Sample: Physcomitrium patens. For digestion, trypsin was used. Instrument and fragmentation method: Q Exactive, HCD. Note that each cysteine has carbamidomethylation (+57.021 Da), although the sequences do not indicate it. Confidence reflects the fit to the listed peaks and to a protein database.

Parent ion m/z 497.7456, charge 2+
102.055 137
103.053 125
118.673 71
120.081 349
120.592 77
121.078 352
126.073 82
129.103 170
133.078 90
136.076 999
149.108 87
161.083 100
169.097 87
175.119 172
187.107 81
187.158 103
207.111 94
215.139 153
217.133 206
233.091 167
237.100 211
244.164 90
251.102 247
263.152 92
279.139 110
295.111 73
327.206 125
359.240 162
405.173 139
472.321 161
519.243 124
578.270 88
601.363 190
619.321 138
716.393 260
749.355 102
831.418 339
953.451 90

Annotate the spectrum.
m/z 102.055: E immonium
m/z 136.076: Y immonium
m/z 175.119: y1
m/z 251.102: a2
m/z 359.240: y3
m/z 472.321: y4
m/z 601.363: y5
m/z 716.393: y6
m/z 831.418: y7

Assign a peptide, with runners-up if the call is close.
YDDELALR
Probability correct: 0.99

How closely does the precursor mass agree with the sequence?
Against the calculated m/z of 497.7456, the error is -0.1 ppm.

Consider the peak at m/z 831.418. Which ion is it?
That peak, m/z 831.418, is y7: the last 7 residues (DDELALR), charge 1+.

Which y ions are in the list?
y1, y3, y4, y5, y6 and y7.